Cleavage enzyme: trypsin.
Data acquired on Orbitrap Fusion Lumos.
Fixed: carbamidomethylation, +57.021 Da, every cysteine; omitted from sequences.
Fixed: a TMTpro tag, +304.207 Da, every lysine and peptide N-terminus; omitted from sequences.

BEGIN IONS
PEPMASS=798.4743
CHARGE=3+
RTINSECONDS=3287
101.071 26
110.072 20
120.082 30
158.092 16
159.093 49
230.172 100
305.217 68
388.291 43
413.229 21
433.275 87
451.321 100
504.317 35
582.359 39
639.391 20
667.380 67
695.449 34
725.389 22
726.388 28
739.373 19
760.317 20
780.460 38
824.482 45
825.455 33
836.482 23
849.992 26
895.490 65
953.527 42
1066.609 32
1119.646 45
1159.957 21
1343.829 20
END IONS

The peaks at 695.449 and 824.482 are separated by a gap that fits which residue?
Between the peaks lies a gap of 129.033, matching glutamate (E), for which the residue mass is 129.043.

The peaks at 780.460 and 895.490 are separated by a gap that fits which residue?
Peak-to-peak difference 115.030; matches aspartate (D), residue mass 115.027.

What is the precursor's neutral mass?
Neutral mass = 3 × (m/z − 1.00728) = 2392.401 Da.

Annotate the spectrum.
451.321 (y1), 433.275 (b1), 305.217 (whole tag), 667.380 (b3), 895.490 (b5), 824.482 (y4), 953.527 (y5), 582.359 (y2), 780.460 (b4), 504.317 (b2), 695.449 (y3), 1066.609 (y6), 849.992 (b9^2), 101.071 (Imm-Q), 639.391 (a3)

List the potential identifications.
* QAYIDKLEELMK, probability 99%

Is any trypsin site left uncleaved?
The number of missed sites is 1: after K6.